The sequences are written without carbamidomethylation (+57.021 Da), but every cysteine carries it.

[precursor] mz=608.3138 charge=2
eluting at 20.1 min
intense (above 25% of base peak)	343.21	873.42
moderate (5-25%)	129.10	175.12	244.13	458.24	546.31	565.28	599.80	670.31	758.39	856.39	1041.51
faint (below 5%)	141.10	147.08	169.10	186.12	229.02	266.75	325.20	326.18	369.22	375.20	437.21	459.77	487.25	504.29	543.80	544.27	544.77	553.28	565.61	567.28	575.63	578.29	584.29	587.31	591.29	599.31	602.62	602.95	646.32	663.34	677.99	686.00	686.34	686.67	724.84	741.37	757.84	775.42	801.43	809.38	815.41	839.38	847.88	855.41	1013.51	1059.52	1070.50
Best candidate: KNFRPDDPAR
Posterior probability: 0.99
Monoisotopic mass: 1214.6156 Da; Mass error: -2.1 ppm; Intensity explained: 78%; Protein: Dynamin-1 (DNM1, Q05193)
Assigned peaks: y1 (175.12); y3 (343.21); y4 (458.24); y6 (670.31); y8^2+ (487.25); y9^2+ (544.27); b4 (546.31); b6 (758.39); b7 (873.42); b7^2+ (437.21); b9 (1041.51); y3-H2O (325.20); y3-NH3 (326.18); y7-NH3 (809.38); y9-NH3 (1070.50); b6-NH3 (741.37); b7-H2O (855.41); b7-NH3 (856.39); a9 (1013.51); precursor-H2O^2+ (599.31); precursor-NH3^2+ (599.80); int(PA-CO) (141.10); int(PA) (169.10)

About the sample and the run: The sample derives from Homo sapiens. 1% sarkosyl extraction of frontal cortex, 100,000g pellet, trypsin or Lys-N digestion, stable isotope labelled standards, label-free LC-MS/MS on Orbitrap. Sample details: material: frontal cortex; clinical group: Alzheimer's disease. Protease for the digest: Lys-N. Fragmentation by HCD; spectra measured on Orbitrap Eclipse.